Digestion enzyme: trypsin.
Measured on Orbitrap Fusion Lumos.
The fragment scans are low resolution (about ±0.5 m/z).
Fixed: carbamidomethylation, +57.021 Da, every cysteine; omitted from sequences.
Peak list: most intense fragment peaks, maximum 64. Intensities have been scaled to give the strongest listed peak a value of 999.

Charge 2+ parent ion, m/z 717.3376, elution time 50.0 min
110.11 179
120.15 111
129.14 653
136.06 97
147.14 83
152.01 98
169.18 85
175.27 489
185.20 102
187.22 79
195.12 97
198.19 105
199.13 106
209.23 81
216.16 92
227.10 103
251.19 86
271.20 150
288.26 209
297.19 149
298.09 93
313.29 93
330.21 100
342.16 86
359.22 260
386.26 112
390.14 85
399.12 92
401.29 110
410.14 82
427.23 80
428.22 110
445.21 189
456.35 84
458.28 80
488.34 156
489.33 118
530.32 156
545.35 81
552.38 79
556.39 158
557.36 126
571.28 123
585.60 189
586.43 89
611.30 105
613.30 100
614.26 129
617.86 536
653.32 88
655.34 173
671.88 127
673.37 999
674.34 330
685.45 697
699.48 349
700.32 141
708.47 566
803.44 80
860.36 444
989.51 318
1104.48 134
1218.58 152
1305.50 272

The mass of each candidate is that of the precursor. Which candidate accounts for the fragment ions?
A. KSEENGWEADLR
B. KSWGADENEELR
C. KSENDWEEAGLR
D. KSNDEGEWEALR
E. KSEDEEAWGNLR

KSNDEGEWEALR, listed as D.

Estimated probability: 0.99
Peak assignments:
- precursor-H2O++, 708.47
- y1, 175.27
- y7, 860.36
- y8, 989.51
- y11, 1305.50
- y3, 359.22
- y2, 288.26
- b4, 445.21
- y4, 488.34
- y10, 1218.58
- y2-NH3, 271.20
- y9, 1104.48
- b6-NH3, 614.26
- b4-NH3, 428.22
- b2-NH3, 199.13
- b2-H2O, 198.19
- b6-H2O, 613.30
- b3, 330.21
- b2, 216.16
- y11++, 653.32
- y6, 803.44
- b4-H2O, 427.23